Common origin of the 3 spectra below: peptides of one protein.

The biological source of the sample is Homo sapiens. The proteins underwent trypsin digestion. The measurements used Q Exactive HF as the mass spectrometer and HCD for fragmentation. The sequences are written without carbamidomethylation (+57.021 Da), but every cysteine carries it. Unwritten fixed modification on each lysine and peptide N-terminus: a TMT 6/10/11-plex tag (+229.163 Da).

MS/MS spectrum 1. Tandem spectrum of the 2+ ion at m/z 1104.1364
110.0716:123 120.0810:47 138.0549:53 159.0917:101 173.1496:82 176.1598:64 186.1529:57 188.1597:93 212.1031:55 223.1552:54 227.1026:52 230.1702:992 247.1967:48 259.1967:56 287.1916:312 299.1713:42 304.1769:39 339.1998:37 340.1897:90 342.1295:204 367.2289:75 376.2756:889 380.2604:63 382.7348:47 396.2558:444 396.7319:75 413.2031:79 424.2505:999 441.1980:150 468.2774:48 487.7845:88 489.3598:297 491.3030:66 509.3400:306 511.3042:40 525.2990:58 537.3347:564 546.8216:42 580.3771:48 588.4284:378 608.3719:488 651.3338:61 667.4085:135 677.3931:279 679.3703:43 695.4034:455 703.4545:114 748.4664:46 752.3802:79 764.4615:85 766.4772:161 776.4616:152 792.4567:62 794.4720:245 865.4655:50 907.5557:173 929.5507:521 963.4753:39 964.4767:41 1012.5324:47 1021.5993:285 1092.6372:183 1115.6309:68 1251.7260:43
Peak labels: 376.2756 [y1] | 489.3598 [y2] | 588.4284 [y3] | 703.4545 [y4] | 929.5507 [y6] | 1115.6309 [y7] | 287.1916 [b1] | 424.2505 [b2] | 537.3347 [b3] | 608.3719 [b4] | 695.4034 [b5] | 794.4720 [b6] | 907.5557 [b7] | 1021.5993 [b8] | 511.3042 [b8^2] | 1092.6372 [b9] | 546.8216 [b9^2] | 677.3931 [b5-18] | 776.4616 [b6-18] | 259.1967 [a1] | 396.2558 [a2] | 509.3400 [a3] | 580.3771 [a4] | 667.4085 [a5] | 766.4772 [a6] | 227.1026 [PE internal] | 299.1713 [LNA internal] | 342.1295 [PED internal] | 441.1980 [PEDV internal] | 110.0716 [H immonium] | 159.0917 [W immonium] | 230.1702 [intact tag]
Peptide call: GHIASVLNAWPEDVIK
Reliability: confident, 99%

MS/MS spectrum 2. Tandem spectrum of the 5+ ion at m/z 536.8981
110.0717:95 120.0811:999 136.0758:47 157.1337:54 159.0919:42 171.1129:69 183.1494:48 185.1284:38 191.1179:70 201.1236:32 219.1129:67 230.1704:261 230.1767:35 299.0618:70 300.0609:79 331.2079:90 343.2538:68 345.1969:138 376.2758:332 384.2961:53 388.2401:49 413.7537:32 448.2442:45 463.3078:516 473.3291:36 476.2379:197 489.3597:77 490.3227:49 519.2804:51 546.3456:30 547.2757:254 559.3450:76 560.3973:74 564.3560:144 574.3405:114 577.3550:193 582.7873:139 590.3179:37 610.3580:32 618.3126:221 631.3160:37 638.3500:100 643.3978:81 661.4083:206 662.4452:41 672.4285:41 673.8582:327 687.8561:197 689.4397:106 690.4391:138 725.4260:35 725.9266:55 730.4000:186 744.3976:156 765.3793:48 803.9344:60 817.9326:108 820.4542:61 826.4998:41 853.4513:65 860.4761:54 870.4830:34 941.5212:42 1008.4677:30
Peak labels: 376.2758 [y1] | 463.3078 [y2] | 564.3560 [y3] | 661.4083 [y4] | 331.2079 [y4^2] | 345.1969 [b1] | 476.2379 [b2] | 547.2757 [b3] | 618.3126 [b4] | 765.3793 [b5] | 1008.4677 [b7] | 582.7873 [b8^2] | 631.3160 [b9^2] | 687.8561 [b10^2] | 744.3976 [b11^2] | 817.9326 [b12^2] | 853.4513 [b13^2] | 546.3456 [y3-18] | 643.3978 [y4-18] | 448.2442 [a2] | 519.2804 [a3] | 590.3179 [a4] | 157.1337 [AL-28 internal] | 185.1284 [AL internal] | 191.1179 [AF-28 internal] | 201.1236 [LS internal] | 219.1129 [AF internal] | 120.0811 [F immonium] | 230.1704 [intact tag]
Peptide call: DMAAFNERPIIFALSNPTSK
Reliability: confident, 99%
Likely also present: IFSIIAEGEMHEAIK (4+, m/z 537.31): 489.3597 [y2] | 490.3227 [b2] | 560.3973 [y3] | 577.3550 [b3] | 689.4397 [y4] | 690.4391 [b4] | 826.4998 [y5]

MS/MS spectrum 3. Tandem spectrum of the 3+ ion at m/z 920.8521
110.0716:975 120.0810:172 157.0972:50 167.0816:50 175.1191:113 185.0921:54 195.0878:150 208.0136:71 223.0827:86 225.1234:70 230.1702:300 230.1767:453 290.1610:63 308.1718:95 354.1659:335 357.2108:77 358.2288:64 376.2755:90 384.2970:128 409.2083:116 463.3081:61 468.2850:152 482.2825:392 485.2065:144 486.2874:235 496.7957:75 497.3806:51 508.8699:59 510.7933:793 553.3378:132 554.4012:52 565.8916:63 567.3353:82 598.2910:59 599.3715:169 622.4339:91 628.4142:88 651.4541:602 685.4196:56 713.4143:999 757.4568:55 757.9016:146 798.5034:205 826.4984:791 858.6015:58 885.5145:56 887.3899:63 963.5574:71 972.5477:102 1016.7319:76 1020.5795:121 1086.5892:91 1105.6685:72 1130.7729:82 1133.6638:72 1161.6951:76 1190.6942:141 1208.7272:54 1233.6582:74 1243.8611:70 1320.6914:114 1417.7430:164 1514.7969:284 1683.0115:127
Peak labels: 175.1191 [y1] | 628.4142 [y5] | 757.4568 [y6] | 885.5145 [y7] | 972.5477 [y8] | 1086.5892 [y9] | 1233.6582 [y10] | 1320.6914 [y11] | 1417.7430 [y12] | 1514.7969 [y13] | 757.9016 [y13^2] | 358.2288 [b1] | 486.2874 [b2] | 599.3715 [b3] | 713.4143 [b4] | 826.4984 [b5] | 963.5574 [b6] | 482.2825 [b6^2] | 1020.5795 [b7] | 510.7933 [b7^2] | 1133.6638 [b8] | 567.3353 [b8^2] | 685.4196 [a4] | 798.5034 [a5] | 1105.6685 [a8] | 157.0972 [PS-28 internal] | 167.0816 [PS-18 internal] | 185.0921 [PS internal] | 195.0878 [HG internal] | 308.1718 [IHG internal] | 110.0716 [H immonium] | 120.0810 [F immonium] | 230.1702 [intact tag]
Peptide call: QQLNIHGLLPPSFNSQEIQVLR
Reliability: confident, 99%

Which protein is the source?
NADP-dependent malic enzyme (ME1, P48163).

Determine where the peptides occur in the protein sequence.
QQLNIHGLLPPSFNSQEIQVLR (36-57), GHIASVLNAWPEDVIK (131-146), DMAAFNERPIIFALSNPTSK (393-412).

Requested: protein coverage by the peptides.
covered=58; length=572 residues; coverage=10%